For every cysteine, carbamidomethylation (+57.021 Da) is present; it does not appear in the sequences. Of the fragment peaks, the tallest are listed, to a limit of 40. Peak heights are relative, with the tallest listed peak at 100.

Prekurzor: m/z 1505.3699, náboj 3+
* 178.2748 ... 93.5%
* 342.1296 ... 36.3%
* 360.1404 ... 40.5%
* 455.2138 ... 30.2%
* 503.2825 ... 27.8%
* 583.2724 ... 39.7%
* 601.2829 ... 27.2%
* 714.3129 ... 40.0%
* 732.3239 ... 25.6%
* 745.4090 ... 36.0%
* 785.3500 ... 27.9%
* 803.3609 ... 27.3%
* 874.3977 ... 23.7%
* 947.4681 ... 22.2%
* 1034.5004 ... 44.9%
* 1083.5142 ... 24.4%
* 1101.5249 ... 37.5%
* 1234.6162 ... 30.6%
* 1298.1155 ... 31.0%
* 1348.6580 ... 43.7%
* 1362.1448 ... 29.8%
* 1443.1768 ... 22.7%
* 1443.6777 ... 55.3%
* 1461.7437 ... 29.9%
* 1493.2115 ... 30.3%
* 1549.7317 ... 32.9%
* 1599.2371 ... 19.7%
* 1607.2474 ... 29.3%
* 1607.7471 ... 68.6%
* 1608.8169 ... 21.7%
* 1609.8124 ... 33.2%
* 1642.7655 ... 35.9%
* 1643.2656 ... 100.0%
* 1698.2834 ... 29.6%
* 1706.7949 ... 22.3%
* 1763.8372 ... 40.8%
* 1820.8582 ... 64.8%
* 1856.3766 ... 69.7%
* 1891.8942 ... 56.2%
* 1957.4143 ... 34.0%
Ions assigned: y(4) = 503.2825, y(6) = 745.4090, y(8) = 947.4681, y(9) = 1034.5004, y(11) = 1234.6162, y(12) = 1348.6580, y(13) = 1461.7437, y(14) = 1608.8169, y(22)++ = 1298.1155, y(23)++ = 1362.1448, y(24)++ = 1443.6777, y(25)++ = 1493.2115, y(27)++ = 1607.7471, y(28)++ = 1643.2656, y(30)++ = 1763.8372, y(31)++ = 1820.8582, y(32)++ = 1856.3766, y(33)++ = 1891.8942, y(34)++ = 1957.4143, b(3) = 360.1404, b(5) = 601.2829, b(6) = 732.3239, b(7) = 803.3609, b(8) = 874.3977, b(10) = 1101.5249, y(27)-NH3++ = 1599.2371, y(29)-H2O++ = 1698.2834, b(3)-H2O = 342.1296, b(4)-H2O = 455.2138, b(5)-H2O = 583.2724, b(6)-H2O = 714.3129, b(7)-H2O = 785.3500, b(10)-H2O = 1083.5142, y(14) iso1 = 1609.8124
Plausible peptides:
1. ETELQMAANLQANN(deam)VYQDN(deam)ERDQEVFLNSLSSDEINELK | 0.20
2. ETELQMAANLQ(deam)ANNVYQDN(deam)ERDQEVFLNSLSSDEINELK | 0.20
3. ETELQMAANLQANN(deam)VYQDNERDQ(deam)EVFLNSLSSDEINELK | 0.15
4. ETELQMAANLQ(deam)ANNVYQDNERDQ(deam)EVFLNSLSSDEINELK | 0.10
The doubt is over which residue is modified.
Neutral mass: 4513.088 Da

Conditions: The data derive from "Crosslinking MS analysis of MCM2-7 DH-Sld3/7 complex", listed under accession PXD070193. The specimen is from Saccharomyces cerevisiae. Recorded for this sample: run type: fraction series; material: purified MCM2-7 double hexamer-Sld3/Sld7 protein complex; treatment: BS3 crosslinking; dose: 5 mM BS3; extract: tryptic peptides, size exclusion enriched crosslinked peptides; fraction: SEC fraction 6. Proteins were subjected to digestion with trypsin. Tandem mass spectra were obtained on Orbitrap Fusion Lumos.